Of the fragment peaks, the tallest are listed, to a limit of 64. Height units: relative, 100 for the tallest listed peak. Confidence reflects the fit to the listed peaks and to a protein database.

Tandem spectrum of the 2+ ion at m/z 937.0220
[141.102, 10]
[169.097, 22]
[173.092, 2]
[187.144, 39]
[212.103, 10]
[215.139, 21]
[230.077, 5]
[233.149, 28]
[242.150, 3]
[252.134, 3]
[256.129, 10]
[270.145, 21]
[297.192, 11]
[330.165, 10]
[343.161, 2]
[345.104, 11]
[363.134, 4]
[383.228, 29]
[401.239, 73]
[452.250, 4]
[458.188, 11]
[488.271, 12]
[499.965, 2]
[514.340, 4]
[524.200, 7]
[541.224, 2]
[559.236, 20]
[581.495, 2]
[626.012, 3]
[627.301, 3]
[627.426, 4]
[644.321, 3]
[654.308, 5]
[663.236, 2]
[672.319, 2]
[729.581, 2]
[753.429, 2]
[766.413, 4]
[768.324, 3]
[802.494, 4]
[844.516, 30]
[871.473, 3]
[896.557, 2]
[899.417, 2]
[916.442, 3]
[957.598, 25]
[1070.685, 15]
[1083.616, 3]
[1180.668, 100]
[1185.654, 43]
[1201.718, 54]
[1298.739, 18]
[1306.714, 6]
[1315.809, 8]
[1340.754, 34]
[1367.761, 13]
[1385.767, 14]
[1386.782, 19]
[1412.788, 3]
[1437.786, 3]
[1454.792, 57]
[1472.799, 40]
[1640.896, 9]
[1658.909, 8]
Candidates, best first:
1. TLDNDIMLIKLSSPVTL [99%]
Modifications: none
Mass error: +0.9 ppm
Bonds covered: 9 of 16
Fragment ions: a2 = 187.144, b2 = 215.139, y2 = 233.149, b3 = 330.165, internal LDN = 343.161, internal DND = 345.104, internal LDND = 458.188, b5-H2O = 541.224, b5 = 559.236, a6 = 644.321, b6-H2O = 654.308, b6 = 672.319, y8 = 844.516, b16++ = 871.473, b8-NH3 = 899.417, b8 = 916.442, y9 = 957.598, y10 = 1070.685, y11 = 1201.718, b15 = 1640.896, y15 = 1658.909

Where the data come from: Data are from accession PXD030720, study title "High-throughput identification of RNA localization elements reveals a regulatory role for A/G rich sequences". The material is from Mus musculus. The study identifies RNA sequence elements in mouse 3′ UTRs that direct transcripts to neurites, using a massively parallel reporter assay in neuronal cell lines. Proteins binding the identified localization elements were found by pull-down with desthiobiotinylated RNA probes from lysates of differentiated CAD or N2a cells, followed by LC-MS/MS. Proteins were cut into peptides with trypsin. Measured on Q Exactive HF. Note that fragments of known charge are reported as if singly charged.